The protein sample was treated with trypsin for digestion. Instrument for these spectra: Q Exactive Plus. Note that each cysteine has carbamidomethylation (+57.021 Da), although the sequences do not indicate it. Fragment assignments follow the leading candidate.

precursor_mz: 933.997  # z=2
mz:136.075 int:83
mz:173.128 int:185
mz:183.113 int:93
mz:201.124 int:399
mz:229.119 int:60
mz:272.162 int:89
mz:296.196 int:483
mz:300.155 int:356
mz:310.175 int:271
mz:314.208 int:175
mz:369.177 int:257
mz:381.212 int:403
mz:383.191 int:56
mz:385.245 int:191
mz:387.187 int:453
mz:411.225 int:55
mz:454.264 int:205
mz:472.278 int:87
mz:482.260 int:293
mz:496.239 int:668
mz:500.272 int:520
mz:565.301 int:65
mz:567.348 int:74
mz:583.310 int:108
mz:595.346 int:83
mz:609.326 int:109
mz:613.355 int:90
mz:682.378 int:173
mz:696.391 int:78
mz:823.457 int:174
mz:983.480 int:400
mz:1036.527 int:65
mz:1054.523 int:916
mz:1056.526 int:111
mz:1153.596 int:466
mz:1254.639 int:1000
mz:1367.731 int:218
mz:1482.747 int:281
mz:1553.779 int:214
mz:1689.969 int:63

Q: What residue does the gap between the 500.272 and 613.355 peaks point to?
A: Difference 113.083, in line with leucine or isoleucine (L/I) (residue mass 113.084).

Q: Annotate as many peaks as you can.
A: {"imm. Y": 136.075, "a2": 173.128, "b2-H2O": 183.113, "b2": 201.124, "int. DI": 229.119, "int. SLA": 272.162, "b3-H2O": 296.196, "int. LAD": 300.155, "y2": 310.175, "b3": 314.208, "y3": 381.212, "b4": 385.245, "int. SLAD": 387.187, "a5": 472.278, "b5-H2O": 482.260, "y4": 496.239, "b5": 500.272, "b6-H2O": 595.346, "y5": 609.326, "b6": 613.355, "b7-H2O": 696.391, "y7": 823.457, "y8": 983.480, "y9": 1054.523, "y10": 1153.596, "y11": 1254.639, "y12": 1367.731, "y13": 1482.747, "y14": 1553.779}

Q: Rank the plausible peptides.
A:
1. ISLADITVACTLLN(deam)AYK (confidence 0.99)

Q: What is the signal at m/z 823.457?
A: m/z 823.457 = y7; the last 7 residues (TLLNAYK), charge 1+.

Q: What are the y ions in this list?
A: y2, y3, y4, y5, y7, y8, y9, y10, y11, y12, y13 and y14.

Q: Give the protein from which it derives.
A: Elongation factor 1-gamma (NEZAVI_LOCUS11495, A0A9P0MRW8), residues 150 to 166.